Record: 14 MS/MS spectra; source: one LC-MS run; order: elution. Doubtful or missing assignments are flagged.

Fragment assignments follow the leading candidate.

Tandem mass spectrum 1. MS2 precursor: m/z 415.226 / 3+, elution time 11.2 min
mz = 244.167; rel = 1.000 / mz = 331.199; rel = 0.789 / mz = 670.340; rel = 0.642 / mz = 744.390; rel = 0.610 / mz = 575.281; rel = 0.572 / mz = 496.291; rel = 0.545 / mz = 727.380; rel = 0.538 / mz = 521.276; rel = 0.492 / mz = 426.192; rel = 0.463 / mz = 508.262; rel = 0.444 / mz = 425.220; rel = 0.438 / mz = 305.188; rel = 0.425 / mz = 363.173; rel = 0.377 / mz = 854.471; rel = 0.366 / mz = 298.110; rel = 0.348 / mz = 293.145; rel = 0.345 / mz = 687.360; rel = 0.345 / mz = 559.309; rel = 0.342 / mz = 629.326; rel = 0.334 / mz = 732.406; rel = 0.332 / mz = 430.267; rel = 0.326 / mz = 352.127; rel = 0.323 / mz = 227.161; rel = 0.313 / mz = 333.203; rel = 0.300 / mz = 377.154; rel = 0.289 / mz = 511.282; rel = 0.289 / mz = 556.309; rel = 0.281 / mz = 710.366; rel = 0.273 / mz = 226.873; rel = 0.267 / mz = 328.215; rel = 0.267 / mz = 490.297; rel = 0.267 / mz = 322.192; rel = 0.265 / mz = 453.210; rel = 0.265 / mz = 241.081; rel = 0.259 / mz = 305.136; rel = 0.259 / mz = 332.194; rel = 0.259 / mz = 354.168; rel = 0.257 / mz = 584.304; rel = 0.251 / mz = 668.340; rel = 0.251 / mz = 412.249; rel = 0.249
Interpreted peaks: 244.167: y2; 331.199: y3; 430.267: y4; 559.309: y5; 744.390: y7; 670.340: y6-NH3; 854.471: y8-H2O; 241.081: b2-H2O; 354.168: b3-H2O
Rank 1: EELKGQEVSPK (99%)
Cleavages seen: 5 of 10
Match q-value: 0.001
Organism: Homo sapiens

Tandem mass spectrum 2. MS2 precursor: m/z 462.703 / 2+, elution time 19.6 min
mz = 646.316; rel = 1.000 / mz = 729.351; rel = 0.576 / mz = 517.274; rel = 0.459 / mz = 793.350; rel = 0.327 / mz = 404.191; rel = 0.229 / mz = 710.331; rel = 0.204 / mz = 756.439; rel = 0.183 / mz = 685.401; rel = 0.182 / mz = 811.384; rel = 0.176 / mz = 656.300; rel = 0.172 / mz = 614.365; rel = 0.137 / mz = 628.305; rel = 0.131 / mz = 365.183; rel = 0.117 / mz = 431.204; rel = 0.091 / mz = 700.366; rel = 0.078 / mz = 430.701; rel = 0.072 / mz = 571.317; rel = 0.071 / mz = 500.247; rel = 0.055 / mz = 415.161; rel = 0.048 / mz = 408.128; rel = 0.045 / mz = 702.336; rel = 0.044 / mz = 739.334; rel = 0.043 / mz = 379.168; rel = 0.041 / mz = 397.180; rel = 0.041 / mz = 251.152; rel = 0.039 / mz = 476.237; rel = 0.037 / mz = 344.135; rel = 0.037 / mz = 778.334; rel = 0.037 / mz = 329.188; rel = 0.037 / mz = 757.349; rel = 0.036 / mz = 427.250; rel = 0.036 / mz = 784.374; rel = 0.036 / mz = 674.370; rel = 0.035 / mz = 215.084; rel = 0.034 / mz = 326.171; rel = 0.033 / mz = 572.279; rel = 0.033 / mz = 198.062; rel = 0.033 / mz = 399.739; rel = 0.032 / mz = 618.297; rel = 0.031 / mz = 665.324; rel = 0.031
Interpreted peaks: 404.191: y3; 517.274: y4; 646.316: y5; 793.350: y6; 397.180: y6(2+); 408.128: b3; 500.247: y4-NH3; 628.305: y5-H2O; 729.351: y6-CH4SO; 365.183: y6-CH4SO(2+); 215.084: b2-CH4SO; 430.701: parent-CH4SO(2+)
Rank 1: MM[Oxidation]ELNDR (98%)
Cleavages seen: 4 of 6
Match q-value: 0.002
Organism: Homo sapiens

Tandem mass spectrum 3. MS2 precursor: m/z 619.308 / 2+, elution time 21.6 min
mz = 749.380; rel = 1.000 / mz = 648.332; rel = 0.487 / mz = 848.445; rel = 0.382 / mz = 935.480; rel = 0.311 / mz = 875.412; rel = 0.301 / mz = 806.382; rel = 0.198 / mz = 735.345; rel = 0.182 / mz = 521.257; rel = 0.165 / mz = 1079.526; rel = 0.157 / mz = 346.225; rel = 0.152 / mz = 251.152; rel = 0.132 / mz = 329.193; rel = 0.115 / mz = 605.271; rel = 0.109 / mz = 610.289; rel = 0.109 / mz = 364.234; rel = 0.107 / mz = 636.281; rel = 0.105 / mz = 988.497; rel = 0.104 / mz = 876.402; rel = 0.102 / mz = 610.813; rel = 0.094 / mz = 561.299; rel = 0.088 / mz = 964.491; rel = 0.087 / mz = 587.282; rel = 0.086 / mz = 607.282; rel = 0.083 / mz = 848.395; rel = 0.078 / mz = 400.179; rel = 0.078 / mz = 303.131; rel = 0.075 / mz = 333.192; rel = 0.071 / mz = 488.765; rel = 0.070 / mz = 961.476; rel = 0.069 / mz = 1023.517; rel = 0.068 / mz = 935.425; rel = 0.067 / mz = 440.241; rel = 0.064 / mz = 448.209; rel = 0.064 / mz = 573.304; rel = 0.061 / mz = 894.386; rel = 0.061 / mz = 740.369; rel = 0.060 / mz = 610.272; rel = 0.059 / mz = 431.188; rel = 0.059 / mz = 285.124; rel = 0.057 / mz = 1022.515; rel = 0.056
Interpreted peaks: 333.192: y3; 561.299: y5; 648.332: y6; 749.380: y7; 848.445: y8; 935.480: y9; 1022.515: y10; 1079.526: y11; 303.131: b4; 431.188: y4-NH3; 285.124: b4-H2O; 1023.517: y10+i
Rank 1: ASGSSVTSLDGTR (99%)
Cleavages seen: 8 of 12
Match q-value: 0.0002
Organism: Homo sapiens

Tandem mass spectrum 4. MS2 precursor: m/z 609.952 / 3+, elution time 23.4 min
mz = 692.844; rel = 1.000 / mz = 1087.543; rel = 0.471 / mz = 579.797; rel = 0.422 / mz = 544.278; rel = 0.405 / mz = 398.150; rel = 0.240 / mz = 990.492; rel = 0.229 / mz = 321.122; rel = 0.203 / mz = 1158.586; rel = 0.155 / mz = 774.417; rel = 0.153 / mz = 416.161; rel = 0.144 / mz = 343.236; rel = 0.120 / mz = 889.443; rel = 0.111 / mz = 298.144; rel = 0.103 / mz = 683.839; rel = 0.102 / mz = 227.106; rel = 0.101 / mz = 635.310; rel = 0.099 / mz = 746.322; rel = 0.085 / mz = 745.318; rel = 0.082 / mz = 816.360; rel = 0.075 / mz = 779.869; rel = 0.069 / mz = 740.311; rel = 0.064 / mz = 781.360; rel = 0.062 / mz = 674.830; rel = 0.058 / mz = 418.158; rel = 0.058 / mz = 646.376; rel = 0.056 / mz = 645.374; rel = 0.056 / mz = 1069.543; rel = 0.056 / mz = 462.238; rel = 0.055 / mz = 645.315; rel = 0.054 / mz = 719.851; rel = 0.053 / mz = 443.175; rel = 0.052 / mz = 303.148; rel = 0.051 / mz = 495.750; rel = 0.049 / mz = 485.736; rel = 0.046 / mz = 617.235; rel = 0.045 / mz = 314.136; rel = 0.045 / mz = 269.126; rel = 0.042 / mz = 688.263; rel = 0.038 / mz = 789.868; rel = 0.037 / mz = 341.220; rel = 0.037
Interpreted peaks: 343.236: y3; 645.374: y5; 774.417: y6; 889.443: y7; 990.492: y8; 495.750: y8(2+); 1087.543: y9; 544.278: y9(2+); 1158.586: y10; 579.797: y10(2+); 692.844: y12(2+); 779.869: y13(2+); 1069.543: y9-H2O; 635.310: y11-H2O(2+); 683.839: y12-H2O(2+); 303.148: int. C[Propionamide]K; 314.136: int. PTD; 443.175: int. PTDE; 745.318: int. PTDEC[Propionamide]K
Rank 1: [Glu->pyro-Glu]-EGTC[Propionamide]PEAPTDEC[Propionamide]KPVK (70%); or something else (30%)

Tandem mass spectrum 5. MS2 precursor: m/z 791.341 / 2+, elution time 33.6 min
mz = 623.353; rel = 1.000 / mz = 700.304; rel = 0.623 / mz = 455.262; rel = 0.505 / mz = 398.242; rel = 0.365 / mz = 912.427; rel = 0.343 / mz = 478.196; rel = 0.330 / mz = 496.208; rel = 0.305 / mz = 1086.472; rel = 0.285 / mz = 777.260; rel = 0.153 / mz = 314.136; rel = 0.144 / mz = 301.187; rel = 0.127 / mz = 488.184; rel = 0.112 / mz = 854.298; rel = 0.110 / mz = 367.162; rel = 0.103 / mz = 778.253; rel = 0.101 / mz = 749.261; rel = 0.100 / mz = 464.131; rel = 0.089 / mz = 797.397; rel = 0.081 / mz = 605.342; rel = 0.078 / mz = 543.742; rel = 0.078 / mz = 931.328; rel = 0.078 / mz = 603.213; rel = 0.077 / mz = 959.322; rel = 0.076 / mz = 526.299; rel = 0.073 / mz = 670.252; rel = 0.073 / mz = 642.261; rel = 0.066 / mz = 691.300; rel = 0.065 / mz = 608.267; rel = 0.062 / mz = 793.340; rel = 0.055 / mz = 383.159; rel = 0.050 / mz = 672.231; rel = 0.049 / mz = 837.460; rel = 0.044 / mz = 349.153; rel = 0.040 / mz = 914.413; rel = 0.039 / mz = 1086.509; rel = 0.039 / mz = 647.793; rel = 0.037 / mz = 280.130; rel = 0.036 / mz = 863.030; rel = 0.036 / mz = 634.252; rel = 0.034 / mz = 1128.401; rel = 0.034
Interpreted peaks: 301.187: y3; 398.242: y4; 455.262: y5; 526.299: y6; 623.353: y7; 797.397: y8; 691.300: y13(2+); 959.322: b8; 634.252: y12-NH3(2+); 280.130: b3-H2O; 367.162: b4-H2O; 496.208: b5-H2O; 670.252: b6-H2O; 931.328: a8; 314.136: int. PSE; 488.184: int. PSEC[Propionamide]
Rank 1: EAPSEC[Propionamide]N[Ammonia-loss]C[Propionamide]PAGPPGK (75%); or something else (25%)

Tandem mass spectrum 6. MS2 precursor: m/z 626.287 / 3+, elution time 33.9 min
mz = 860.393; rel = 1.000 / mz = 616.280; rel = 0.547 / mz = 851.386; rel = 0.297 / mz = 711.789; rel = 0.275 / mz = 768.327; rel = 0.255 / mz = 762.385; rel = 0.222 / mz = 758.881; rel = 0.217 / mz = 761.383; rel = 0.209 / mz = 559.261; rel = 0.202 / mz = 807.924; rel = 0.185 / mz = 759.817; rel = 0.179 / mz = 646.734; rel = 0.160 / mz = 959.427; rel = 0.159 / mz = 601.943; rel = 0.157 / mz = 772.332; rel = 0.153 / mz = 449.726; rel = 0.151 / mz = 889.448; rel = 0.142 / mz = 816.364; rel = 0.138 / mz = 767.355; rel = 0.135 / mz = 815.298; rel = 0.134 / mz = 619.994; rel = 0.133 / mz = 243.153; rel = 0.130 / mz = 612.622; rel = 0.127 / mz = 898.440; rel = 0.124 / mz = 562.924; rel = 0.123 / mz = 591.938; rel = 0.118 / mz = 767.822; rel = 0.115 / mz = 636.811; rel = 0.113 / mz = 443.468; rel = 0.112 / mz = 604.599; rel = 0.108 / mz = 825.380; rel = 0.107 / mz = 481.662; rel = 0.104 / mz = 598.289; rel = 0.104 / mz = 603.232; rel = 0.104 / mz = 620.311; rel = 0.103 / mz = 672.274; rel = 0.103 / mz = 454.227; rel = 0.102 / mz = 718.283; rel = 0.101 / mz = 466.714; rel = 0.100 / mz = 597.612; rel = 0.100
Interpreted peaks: 761.383: y7; 898.440: y8; 449.726: y8(2+); 767.822: y13(2+); 851.386: y15-NH3(2+)
Rank 1: SAALLLQNDHNADVQSK with an iron(III) ion in place of three protons (+52.911 Da) (unlocalised) (40%); or something else (60%)

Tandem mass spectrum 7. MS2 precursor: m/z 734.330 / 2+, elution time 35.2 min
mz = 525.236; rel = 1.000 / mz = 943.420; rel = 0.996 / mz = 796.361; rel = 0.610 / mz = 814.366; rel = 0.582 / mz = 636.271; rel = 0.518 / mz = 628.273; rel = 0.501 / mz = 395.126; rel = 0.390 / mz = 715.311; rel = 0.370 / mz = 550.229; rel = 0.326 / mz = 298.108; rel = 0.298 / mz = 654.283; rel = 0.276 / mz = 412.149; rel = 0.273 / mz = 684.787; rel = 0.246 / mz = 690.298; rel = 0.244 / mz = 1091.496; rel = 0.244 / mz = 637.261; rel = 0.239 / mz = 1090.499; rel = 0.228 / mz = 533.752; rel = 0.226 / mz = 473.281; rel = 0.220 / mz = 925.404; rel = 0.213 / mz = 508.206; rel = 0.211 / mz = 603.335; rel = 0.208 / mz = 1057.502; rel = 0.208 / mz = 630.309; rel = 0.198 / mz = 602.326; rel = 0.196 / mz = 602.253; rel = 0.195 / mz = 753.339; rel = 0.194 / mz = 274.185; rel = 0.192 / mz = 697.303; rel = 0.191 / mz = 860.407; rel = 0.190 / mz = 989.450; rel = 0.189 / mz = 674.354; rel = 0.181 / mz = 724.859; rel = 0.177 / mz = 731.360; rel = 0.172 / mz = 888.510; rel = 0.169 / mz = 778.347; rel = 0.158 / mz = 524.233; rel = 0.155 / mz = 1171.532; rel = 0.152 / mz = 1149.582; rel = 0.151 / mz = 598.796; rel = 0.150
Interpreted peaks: -
Rank 1: no confident match

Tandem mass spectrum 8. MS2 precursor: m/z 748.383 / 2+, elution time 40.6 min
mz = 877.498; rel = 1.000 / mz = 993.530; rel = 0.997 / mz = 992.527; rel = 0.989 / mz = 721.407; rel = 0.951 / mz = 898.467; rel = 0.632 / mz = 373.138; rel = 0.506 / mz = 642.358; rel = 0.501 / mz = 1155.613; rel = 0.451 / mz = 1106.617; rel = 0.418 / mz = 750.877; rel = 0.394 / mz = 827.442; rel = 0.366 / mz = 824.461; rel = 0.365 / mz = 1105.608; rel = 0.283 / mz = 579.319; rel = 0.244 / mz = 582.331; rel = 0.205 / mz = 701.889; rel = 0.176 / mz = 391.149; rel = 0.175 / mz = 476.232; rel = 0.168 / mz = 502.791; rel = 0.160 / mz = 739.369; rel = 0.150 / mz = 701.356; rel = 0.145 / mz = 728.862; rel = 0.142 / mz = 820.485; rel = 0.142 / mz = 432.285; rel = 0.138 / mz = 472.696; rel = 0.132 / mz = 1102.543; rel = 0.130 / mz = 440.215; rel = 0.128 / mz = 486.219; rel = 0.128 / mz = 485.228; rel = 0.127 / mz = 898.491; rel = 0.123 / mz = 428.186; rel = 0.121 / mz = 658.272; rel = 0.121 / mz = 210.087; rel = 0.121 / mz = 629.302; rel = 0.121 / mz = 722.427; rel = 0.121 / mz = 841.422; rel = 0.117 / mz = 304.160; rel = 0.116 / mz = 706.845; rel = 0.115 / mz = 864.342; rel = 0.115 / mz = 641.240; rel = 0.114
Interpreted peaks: 432.285: y4; 721.407: y7; 820.485: y8; 877.498: y9; 992.527: y10; 1105.608: y11; 391.149: b4; 373.138: b4-H2O; 486.219: b5-H2O; 658.272: b7-H2O; 739.369: parent-H2O(2+); 993.530: y10+i
Rank 1: SSSELN[Deamidated]GVSTTSVVK (90%)
Cleavages seen: 6 of 14
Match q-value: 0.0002
Organism: Homo sapiens

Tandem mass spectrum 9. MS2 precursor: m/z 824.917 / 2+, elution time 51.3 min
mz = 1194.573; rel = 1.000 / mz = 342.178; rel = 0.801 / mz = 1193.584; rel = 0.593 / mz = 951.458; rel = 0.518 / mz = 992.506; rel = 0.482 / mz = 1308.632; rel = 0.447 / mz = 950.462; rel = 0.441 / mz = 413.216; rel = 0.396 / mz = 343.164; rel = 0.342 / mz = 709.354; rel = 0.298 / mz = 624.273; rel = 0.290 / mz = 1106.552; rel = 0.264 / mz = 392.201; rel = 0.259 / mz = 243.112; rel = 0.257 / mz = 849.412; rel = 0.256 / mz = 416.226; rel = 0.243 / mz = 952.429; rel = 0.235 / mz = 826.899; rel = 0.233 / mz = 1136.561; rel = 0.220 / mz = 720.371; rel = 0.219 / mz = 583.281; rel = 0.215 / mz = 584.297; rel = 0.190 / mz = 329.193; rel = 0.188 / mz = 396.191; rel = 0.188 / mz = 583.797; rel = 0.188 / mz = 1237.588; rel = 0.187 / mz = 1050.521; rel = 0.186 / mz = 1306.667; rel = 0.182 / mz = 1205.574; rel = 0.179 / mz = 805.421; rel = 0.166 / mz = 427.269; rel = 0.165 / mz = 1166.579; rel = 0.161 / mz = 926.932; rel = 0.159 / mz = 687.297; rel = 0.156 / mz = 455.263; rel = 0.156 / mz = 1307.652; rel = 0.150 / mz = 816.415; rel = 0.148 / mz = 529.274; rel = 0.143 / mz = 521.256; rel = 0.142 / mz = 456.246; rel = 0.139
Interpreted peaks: 392.201: y3; 720.371: y6; 849.412: y7; 950.462: y8; 1136.561: y10; 1193.584: y11; 1306.667: y12; 343.164: b3; 456.246: b4; 709.354: y13-NH3(2+); 951.458: y8+i
Rank 1: VN[Deamidated]QIGSVTESIQAC[Propionamide]K (40%); or VN[Deamidated]QIGSVTESLQAC[Propionamide]K (40%); or VNQ[Deamidated]IGSVTESIQAC[Propionamide]K (5%); or VNQIGSVTESIQAC[Propionamide]K picked at isotope +1 (5%)

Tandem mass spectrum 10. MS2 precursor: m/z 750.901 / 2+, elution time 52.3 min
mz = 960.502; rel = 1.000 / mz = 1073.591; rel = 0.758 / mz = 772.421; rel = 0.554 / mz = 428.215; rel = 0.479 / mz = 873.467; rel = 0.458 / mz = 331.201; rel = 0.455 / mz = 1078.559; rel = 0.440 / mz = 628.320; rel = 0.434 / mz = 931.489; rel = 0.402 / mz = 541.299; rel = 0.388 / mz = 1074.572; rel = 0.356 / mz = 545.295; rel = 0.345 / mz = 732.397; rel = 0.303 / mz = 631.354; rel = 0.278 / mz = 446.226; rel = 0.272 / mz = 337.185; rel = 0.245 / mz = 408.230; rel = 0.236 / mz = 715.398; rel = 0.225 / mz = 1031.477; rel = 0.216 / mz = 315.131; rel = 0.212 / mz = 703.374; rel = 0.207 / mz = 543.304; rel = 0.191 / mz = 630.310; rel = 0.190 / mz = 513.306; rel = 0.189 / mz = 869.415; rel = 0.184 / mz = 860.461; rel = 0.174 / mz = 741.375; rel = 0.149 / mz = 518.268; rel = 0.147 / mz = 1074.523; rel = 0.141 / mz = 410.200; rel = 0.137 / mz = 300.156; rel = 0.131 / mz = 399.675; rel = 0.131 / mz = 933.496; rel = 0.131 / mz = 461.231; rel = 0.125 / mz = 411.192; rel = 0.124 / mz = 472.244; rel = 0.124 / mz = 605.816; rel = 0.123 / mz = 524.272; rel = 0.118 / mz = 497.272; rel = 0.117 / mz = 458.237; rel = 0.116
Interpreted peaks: 331.201: y3; 446.226: y4; 545.295: y5; 715.398: y7; 772.421: y8; 873.467: y9; 960.502: y10; 1073.591: y11; 300.156: b3; 428.215: b4; 541.299: b5; 472.244: y10-NH3(2+); 410.200: b4-H2O; 411.192: b4-NH3; 524.272: b5-NH3; 513.306: a5; 315.131: int. DAQ
Rank 1: LDAQLSTGGIVDPSK (99%)
Cleavages seen: 9 of 14
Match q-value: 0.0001
Organism: Homo sapiens

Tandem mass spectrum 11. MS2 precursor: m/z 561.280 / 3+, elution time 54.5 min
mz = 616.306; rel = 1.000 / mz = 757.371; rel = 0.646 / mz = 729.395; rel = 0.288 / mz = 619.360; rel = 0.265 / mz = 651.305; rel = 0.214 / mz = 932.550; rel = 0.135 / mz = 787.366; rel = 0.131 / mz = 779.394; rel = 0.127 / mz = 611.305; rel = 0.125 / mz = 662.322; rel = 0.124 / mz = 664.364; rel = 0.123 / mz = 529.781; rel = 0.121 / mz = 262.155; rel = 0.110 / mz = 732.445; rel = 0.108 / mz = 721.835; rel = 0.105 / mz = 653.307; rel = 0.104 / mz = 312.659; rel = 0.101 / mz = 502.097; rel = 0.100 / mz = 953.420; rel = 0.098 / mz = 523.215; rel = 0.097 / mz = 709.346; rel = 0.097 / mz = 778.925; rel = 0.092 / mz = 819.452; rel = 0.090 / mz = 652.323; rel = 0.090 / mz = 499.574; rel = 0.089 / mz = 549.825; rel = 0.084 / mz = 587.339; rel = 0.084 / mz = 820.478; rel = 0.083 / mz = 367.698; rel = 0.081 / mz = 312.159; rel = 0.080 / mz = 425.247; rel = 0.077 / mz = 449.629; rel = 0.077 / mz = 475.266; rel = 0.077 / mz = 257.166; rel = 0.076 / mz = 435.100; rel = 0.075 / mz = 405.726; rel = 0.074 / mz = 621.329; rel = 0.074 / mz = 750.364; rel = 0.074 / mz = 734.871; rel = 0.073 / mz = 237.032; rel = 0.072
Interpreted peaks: 262.155: y2; 616.306: y6; 729.395: y7; 757.371: y14(2+); 664.364: b7; 779.394: b8; 651.305: y12-H2O(2+); 611.305: int. PPSLTD
Rank 1: APPPSLTDC[Propionamide]IGT[Dehydrated]VDSR (20%); or APPPSLTDC[Propionamide]IGTVD[Dehydrated]SR (15%); or something else (65%)

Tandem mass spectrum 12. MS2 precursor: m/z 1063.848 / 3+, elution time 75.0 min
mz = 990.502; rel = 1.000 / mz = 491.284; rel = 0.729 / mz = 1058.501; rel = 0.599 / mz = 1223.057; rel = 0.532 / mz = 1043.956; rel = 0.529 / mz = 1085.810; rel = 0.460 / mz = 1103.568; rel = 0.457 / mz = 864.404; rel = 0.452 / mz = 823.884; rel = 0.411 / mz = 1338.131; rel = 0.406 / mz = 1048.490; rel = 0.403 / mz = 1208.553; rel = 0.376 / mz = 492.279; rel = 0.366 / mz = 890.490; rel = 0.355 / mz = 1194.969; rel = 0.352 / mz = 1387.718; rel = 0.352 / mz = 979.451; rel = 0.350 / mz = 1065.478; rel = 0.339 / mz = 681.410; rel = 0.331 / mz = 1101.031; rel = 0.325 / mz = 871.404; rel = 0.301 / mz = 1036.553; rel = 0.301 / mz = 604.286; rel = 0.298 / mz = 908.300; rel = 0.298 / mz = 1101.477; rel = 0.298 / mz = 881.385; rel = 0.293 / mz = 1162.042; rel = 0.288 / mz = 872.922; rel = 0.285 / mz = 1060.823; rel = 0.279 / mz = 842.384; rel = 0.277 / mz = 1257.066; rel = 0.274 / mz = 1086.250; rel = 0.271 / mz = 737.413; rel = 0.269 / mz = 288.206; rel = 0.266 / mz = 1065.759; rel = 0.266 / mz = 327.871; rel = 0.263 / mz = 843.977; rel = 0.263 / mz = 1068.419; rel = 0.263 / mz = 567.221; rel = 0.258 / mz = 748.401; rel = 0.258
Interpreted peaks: 491.284: y5; 748.401: y7; 990.502: y9; 1103.568: y10; 871.404: y15(2+); 604.286: b11(2+); 979.451: b17(2+); 1043.956: b18(2+); 1257.066: b22(2+)
Rank 1: LIQSHPESAEDLQEKC[Trioxidation]TELNQAWSSLGK (35%); or something else (65%)

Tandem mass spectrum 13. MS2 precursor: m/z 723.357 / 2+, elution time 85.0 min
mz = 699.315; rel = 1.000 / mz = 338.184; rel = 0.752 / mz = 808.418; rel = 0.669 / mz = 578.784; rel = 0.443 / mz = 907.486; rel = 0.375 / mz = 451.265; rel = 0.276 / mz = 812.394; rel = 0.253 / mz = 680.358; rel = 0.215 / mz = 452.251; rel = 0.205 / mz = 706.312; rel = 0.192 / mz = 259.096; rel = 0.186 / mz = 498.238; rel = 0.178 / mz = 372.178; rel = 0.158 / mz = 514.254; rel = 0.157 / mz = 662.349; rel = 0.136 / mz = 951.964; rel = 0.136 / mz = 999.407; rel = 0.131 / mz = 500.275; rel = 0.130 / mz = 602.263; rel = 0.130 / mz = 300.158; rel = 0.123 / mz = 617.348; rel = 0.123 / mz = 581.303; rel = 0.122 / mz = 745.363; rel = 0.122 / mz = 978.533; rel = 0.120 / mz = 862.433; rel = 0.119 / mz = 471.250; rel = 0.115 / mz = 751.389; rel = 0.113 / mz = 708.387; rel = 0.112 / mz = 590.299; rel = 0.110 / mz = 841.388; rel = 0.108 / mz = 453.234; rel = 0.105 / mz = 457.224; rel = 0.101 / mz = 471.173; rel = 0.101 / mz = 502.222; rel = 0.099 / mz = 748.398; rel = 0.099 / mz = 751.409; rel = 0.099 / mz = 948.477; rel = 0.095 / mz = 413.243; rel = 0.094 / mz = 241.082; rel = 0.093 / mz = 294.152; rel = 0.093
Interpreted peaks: 338.184: y2; 451.265: y3; 602.263: y4; 699.315: y5; 812.394: y6; 259.096: b2; 372.178: b3; 471.250: b4; 241.082: b2-H2O; 453.234: b4-H2O
Rank 1: EEIVYLPC[Trioxidation]IYR (90%)
Cleavages seen: 8 of 10
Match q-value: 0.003
Organism: Homo sapiens

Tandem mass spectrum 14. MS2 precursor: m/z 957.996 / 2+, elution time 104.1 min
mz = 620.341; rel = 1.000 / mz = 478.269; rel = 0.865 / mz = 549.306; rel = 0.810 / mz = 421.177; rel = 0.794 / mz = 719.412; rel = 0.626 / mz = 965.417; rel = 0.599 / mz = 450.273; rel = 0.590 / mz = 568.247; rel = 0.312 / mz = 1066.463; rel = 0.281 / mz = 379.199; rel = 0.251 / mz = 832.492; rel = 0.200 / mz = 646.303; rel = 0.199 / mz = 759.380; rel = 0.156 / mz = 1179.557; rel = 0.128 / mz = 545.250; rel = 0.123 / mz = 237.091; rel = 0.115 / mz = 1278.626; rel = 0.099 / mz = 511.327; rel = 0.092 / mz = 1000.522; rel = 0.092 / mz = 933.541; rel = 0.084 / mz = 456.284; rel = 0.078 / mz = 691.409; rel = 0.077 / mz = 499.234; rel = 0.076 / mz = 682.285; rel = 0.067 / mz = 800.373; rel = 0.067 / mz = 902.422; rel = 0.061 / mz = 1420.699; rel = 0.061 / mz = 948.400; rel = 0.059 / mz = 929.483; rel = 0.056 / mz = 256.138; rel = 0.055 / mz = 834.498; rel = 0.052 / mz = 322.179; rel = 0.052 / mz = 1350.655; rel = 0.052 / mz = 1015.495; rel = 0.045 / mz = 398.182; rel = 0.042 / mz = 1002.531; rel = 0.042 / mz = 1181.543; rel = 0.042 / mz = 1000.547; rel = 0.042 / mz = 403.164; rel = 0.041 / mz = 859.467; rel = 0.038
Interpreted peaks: 237.091: y2; 421.177: y4; 568.247: y5; 682.285: y6; 965.417: y8; 1066.463: y9; 1179.557: y10; 1278.626: y11; 1420.699: y13; 403.164: y4-H2O; 948.400: y8-NH3; 322.179: b3-NH3; 379.199: b4-NH3; 478.269: b5-NH3; 549.306: b6-NH3; 620.341: b7-NH3; 719.412: b8-NH3; 832.492: b9-NH3; 933.541: b10-NH3; 398.182: int. PWN; 499.234: int. TPWN; 545.250: int. PWNF
Rank 1: QPIGVAAVITPWNFPSAM[Oxidation] (90%); or QPIGVAAVITPWNFP[Oxidation]SAM (10%)
Cleavages seen: 9 of 17
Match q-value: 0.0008
Organism: Homo sapiens

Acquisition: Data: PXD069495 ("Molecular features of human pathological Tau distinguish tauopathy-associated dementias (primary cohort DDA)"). The origin of the sample is Homo sapiens. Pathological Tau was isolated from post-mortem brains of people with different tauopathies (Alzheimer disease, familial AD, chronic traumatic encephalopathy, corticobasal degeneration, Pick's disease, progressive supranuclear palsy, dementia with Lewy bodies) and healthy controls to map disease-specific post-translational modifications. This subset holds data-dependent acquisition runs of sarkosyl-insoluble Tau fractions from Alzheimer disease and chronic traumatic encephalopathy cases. Sample details: material: cerebral cortex; clinical group: Alzheimer disease; extract: sarkosyl-insoluble fraction. The proteins had been digested by trypsin. Data were collected on timsTOF Pro.